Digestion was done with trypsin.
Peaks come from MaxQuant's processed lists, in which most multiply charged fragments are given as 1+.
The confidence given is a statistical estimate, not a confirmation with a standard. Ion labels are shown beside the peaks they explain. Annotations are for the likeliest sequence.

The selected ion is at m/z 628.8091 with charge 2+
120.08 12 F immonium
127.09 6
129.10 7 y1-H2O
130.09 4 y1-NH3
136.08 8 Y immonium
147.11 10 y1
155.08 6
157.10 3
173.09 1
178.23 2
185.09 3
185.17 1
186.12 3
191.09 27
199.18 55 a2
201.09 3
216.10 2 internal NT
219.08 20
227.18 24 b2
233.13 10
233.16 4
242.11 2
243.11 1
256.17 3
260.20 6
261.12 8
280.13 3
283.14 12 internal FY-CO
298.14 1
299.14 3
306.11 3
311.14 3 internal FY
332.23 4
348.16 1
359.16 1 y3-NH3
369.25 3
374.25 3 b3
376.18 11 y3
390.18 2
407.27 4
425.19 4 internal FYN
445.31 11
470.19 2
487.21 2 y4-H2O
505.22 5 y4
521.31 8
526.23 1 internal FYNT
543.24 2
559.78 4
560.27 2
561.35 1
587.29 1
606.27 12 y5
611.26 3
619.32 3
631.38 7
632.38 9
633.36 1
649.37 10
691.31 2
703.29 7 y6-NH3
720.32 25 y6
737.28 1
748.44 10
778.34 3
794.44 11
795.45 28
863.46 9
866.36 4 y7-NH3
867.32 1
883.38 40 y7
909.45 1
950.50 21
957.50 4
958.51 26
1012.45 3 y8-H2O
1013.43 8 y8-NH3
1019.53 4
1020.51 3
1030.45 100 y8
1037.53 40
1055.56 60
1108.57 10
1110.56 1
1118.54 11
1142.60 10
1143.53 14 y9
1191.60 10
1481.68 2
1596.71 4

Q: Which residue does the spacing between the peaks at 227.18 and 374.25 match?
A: Gap 147.07: phenylalanine (F), residue mass 147.07.

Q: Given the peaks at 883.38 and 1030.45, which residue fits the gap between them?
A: The residue mass of phenylalanine (F) is 147.07, which matches the gap of 147.07.

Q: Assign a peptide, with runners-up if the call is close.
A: IIFYNTENDK, very high

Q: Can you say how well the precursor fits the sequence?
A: m/z (calc) = 628.8115; error = -3.8 ppm.